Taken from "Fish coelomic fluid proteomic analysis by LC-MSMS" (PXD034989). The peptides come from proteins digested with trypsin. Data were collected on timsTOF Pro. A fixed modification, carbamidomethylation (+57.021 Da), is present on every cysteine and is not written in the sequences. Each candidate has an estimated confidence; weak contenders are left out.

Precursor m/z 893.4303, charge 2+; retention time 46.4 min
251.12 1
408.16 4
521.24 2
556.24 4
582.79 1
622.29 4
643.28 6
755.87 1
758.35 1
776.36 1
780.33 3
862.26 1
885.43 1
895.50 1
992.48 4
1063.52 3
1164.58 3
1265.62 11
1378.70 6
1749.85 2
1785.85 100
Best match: FMEITTAVIHSHEDR (0.99)
Error: -3.1 ppm; Cleavages seen: 8 of 14; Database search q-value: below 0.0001; From protein: Peptidase S1 domain-containing protein (LOC116063306, A0A8C9Z2W3); Location: 150-164
Peaks accounted for: 251.12 = a2; 408.16 = b3; 521.24 = b4; 556.24 = y4; 582.79 = y10^2; 622.29 = b5; 643.28 = y5; 776.36 = b7-H2O; 780.33 = y6; 992.48 = y8; 1063.52 = y9; 1164.58 = y10; 1265.62 = y11; 1378.70 = y12; 1785.85 = precursor